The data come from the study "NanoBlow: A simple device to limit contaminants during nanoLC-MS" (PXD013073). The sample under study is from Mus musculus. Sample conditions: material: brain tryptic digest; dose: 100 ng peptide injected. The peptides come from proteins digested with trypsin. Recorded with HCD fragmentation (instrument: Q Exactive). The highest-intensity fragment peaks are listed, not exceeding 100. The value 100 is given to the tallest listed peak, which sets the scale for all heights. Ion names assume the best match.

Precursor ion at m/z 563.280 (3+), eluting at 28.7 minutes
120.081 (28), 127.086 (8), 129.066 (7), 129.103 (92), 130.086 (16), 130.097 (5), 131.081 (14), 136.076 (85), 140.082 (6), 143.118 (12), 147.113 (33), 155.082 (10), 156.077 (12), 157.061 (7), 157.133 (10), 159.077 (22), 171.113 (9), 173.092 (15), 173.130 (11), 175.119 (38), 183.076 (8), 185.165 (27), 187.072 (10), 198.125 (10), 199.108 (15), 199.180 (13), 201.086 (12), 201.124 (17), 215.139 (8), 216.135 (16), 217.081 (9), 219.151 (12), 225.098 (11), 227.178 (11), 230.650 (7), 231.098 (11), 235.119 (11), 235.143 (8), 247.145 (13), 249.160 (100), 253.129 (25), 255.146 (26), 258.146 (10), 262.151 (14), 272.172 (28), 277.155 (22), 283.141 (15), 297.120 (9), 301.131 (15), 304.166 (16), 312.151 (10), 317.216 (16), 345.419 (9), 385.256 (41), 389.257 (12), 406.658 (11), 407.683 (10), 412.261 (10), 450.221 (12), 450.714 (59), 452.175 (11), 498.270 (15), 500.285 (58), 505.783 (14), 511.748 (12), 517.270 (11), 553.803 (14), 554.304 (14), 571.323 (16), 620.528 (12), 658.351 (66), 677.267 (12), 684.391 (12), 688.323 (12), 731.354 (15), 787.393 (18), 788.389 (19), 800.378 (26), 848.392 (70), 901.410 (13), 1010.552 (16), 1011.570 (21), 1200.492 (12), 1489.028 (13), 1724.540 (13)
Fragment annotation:
y1	175.119
y2	272.172
y3	385.256
y4	500.285
y5	571.323
y6	658.351
y7	787.393
y13^2	688.323
b2	216.135
b8	800.378
y2-NH3	255.146
y5-H2O^2	277.155
b2-H2O	198.125
b2-NH3	199.108
Top hit: SKPEGTEATESADLPR (0.98)
Mods: none
Chemical formula: C69H114N20O29
Backbone bonds with an ion: 10 of 15
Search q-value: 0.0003
Neutral mass: 1686.818 Da
Order not fixed by the main ion series: S1-K2, E4-A8